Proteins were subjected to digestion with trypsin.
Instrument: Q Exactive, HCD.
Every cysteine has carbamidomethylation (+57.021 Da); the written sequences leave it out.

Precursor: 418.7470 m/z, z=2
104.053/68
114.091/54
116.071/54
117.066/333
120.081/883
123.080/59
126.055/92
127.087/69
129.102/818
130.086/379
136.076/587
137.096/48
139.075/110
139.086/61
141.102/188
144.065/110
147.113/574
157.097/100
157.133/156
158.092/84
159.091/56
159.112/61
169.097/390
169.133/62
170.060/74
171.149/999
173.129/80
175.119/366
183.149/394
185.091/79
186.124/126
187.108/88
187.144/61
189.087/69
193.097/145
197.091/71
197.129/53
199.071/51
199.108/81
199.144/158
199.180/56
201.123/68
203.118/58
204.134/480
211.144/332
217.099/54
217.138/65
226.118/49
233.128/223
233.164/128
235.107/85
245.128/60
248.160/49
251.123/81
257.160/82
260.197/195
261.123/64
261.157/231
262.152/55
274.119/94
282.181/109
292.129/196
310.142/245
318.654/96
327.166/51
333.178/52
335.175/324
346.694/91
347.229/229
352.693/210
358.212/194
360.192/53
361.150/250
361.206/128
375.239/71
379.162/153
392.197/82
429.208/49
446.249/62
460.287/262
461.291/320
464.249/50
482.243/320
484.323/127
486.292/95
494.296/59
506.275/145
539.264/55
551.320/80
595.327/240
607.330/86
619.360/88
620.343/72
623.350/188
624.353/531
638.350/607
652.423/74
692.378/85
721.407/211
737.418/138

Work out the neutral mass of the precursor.
It is 835.479 Da, since (m/z − 1.00728) × 2 gives that value.

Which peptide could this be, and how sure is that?
* VVSGFSLK [0.99]

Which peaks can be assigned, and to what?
{"147.113": "y1 +K", "260.197": "y2 +L", "347.229": "y3 +S", "494.296": "y4 +F", "551.320": "y5 +G", "638.350": "y6 +S", "737.418": "y7 +V", "199.144": "b2 +VV", "129.102": "y1-H2O", "130.086": "y1-NH3", "620.343": "y6-H2O", "171.149": "a2", "274.119": "internal SGF-H2O", "292.129": "internal SGF", "379.162": "internal SGFS", "120.081": "imm(F)"}

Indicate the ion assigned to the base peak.
That's a2 at m/z 171.149, in other words the first 2 residues (VV), charge 1+, minus CO.

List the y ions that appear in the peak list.
y1, y2, y3, y4, y5, y6 and y7.

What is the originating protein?
Coagulation factor XI (F11, P03951, Homo sapiens), residues 184 to 191.